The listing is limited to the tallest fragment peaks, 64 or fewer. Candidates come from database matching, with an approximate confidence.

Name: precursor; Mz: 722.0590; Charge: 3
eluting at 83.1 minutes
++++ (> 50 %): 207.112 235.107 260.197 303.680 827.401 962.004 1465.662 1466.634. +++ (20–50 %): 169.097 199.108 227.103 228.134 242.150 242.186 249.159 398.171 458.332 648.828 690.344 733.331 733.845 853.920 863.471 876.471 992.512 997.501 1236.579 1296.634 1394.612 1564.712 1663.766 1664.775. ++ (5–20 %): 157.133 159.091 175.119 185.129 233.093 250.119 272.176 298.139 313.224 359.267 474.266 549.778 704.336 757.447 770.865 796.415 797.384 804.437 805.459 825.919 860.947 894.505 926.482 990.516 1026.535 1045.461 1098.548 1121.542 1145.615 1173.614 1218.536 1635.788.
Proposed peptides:
1. IKAFLDRFIEEDNDVVIK (90%)
PTMs: none
Formula: C99H158N24O30
Precursor error: -1.1 ppm
Matched intensity: 17%
Bonds covered: 7 of 17
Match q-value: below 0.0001
Taxon: Streptococcus mutans
Fragment matches: b2 242.186, y2 260.197, b3 313.224, y3 359.267, y4 458.332, b13++ 796.415, b14++ 853.920, y15++ 926.482, y16++ 962.004, y10 1173.614
Looks chimeric with: SFYILDEPTTGLHTDDIAR [z=3] - y1 175.119, b2 235.107, b3 398.171, y4 474.266, y6 690.344, y7 827.401

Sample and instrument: The sample was prepared from Streptococcus mutans serotype C. The sample: material: cytoplasmic membrane; medium: Terleckyj defined medium; genotype: wild type. For digestion, trypsin was used. Analysis was carried out on Q Exactive HF.